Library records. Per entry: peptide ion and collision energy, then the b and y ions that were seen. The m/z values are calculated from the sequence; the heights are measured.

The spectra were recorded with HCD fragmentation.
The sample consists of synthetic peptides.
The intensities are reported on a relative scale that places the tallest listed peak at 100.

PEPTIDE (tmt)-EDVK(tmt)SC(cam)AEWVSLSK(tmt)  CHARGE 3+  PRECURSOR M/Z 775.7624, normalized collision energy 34
"359.213","10" <b1>
"376.276","20" <y1>
"463.308","44" <y2>
"465.787","11" <b4^2+>
"474.240","34" <b2>
"509.303","7" <b5^2+>
"573.308","5" <b3>
"576.392","19" <y3>
"589.318","18" <b6^2+>
"624.837","21" <b7^2+>
"663.424","84" <y4>
"689.358","100" <b8^2+>
"762.492","38" <y5>
"782.398","76" <b9^2+>
"831.932","49" <b10^2+>
"875.448","18" <b11^2+>
"876.990","6" <y11^2+>
"926.524","15" <y12^2+>
"930.566","1" <b4>
"931.990","5" <b12^2+>
"948.572","17" <y6>
"975.506","5" <b13^2+>
"984.037","5" <y13^2+>
"1077.614","8" <y7>
"1148.651","3" <y8>
"1377.708","3" <b8>
"1395.714","3" <y10>

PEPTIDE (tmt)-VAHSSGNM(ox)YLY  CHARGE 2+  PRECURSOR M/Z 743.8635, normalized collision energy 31
"182.081","2" <y1>
"295.165","3" <y2>
"329.239","2" <b1>
"384.714","2" <b6^2+>
"400.276","8" <b2>
"441.735","45" <b7^2+>
"515.253","100" <b8^2+>
"537.335","10" <b3>
"596.785","29" <b9^2+>
"624.367","5" <b4>
"653.327","7" <b10^2+>
"711.399","14" <b5>
"768.420","4" <b6>
"882.463","10" <b7>
"1029.499","4" <b8>
"1192.562","2" <b9>

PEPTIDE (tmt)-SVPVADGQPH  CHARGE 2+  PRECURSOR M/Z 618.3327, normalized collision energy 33
"156.077","34" <y1>
"253.130","100" <y2>
"317.202","12" <b1>
"416.271","44" <b2>
"438.210","7" <y4>
"513.323","2" <b3>
"553.237","2" <y5>
"612.392","21" <b4>
"624.274","2" <y6>
"683.429","11" <b5>
"798.456","21" <b6>
"820.395","4" <y8>
"855.477","11" <b7>
"983.536","38" <b8>

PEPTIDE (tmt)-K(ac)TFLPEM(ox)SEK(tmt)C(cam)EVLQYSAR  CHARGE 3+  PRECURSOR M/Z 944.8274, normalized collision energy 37
"175.119","52" <y1>
"246.156","13" <y2>
"251.165","2" <b2^2+>
"333.188","15" <y3>
"400.276","100" <b1>
"494.289","1" <b6^2+>
"496.251","19" <y4>
"501.323","59" <b2>
"624.310","16" <y5>
"648.392","84" <b3>
"737.394","17" <y6>
"741.900","16" <y10^2+>
"761.476","88" <b4>
"806.422","12" <y11^2+>
"836.462","16" <y7>
"849.938","12" <y12^2+>
"934.489","3" <b11^2+>
"965.505","7" <y8>
"987.571","12" <b6>
"999.010","3" <b12^2+>
"1048.544","3" <b13^2+>
"1125.536","12" <y9>
"1134.607","2" <b7>
"1329.682","2" <b18^2+>